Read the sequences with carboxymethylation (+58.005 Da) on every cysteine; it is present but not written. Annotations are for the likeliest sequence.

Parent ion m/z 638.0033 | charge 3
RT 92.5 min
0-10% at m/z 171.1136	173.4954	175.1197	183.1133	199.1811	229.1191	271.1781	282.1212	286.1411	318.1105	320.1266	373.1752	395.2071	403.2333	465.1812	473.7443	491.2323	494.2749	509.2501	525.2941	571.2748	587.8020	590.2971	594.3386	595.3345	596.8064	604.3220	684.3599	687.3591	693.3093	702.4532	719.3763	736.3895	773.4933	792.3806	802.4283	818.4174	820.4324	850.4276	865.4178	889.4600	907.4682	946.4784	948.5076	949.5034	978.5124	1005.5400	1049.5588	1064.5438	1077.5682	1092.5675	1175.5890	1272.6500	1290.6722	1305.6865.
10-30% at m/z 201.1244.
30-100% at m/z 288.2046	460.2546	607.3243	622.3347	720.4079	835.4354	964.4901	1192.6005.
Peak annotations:
- y5, 607.3243
- y2, 288.2046
- y7, 835.4354
- b7, 622.3347
- b13, 1192.6005
- y4, 460.2546
- y6, 720.4079
- b11, 964.4901
- internal LD-CO, 201.1244
- b11-H2O, 946.4784
- y12, 1290.6722
- a7, 594.3386
- b9, 820.4324
- y1, 175.1197
- internal PTSGLD, 571.2748
- y10, 1092.5675
- internal GSHL, 395.2071
- b12, 1077.5682
- b13^2, 596.8064
- b10, 907.4682
- y9-H2O^2, 494.2749
- b6, 509.2501
- internal SGLD, 373.1752
- internal GSH, 282.1212
- y9, 1005.5400
- internal PTS, 286.1411
- b10-H2O, 889.4600
- internal LD, 229.1191
- b7-H2O, 604.3220
- y3, 403.2333
- b9-H2O, 802.4283
- b14, 1305.6865
- y5-NH3, 590.2971
- b11-H2O^2, 473.7443
- internal FGD, 320.1266
- internal AV, 171.1136
- y2-NH3, 271.1781
- y7-NH3, 818.4174
- b13-H2O^2, 587.8020
Proposed sequence: GAVGSHLPTSGLDIFGDLR [0.99]
Modified residues: none
Elemental formula: C84H134N24O27
Bonds covered: 12 of 18
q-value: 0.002
Precursor neutral mass: 1910.988 Da
Specificity: one end was not made by the enzyme

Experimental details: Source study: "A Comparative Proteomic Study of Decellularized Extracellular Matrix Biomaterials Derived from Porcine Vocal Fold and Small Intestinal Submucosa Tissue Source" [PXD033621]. The biological source of the sample is Sus scrofa. The sample: material: vocal fold; treatment: decellularized. Proteins were cut into peptides with trypsin. Spectra were acquired on Orbitrap Fusion.